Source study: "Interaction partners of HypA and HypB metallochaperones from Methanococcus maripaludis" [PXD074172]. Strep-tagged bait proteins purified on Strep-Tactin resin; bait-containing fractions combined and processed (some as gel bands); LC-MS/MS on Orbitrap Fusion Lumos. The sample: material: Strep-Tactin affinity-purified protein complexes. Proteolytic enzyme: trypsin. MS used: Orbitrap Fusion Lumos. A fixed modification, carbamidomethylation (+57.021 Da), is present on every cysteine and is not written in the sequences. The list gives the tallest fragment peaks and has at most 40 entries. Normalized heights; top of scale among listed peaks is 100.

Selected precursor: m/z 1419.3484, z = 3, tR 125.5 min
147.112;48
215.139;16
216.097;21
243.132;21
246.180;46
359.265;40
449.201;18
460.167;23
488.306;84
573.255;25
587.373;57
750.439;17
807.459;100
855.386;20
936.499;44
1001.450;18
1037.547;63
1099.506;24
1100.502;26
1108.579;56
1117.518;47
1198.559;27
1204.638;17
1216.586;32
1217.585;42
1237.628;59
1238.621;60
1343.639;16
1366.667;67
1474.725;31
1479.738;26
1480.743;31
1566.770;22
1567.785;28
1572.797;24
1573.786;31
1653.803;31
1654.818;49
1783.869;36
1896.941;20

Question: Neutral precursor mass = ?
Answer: M = (m/z − 1.00728) × 3 = 4255.023 Da.

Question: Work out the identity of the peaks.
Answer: 147.11 y1, 246.18 y2, 359.27 y3, 488.31 y4, 587.37 y5, 750.44 y6, 807.46 y7, 936.50 y8, 1037.55 y9, 1108.58 y10, 1237.63 y11, 1366.67 y12, 1479.74 y13, 1566.77 y14, 1653.80 y15, 855.39 b8, 1117.52 b10, 1216.59 b11, 1572.80 b15, 1099.51 b10-H2O, 1198.56 b11-H2O, 215.14 internal-EL-CO, 216.10 internal-SQ, 243.13 internal-EL, 449.20 internal-EGYV, 460.17 internal-SQED, 1100.50 b10-H2O isotope, 1217.59 b11 isotope, 1238.62 y11 isotope, 1480.74 y13 isotope, 1567.79 y14 isotope, 1654.82 y15 isotope

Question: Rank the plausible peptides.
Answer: FLGEGSYTYVVSGLVSQEDISELESSLEEATEGYVEIVK, high

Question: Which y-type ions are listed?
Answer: y1, y2, y3, y4, y5, y6, y7, y8, y9, y10, y11, y12, y13, y14 and y15.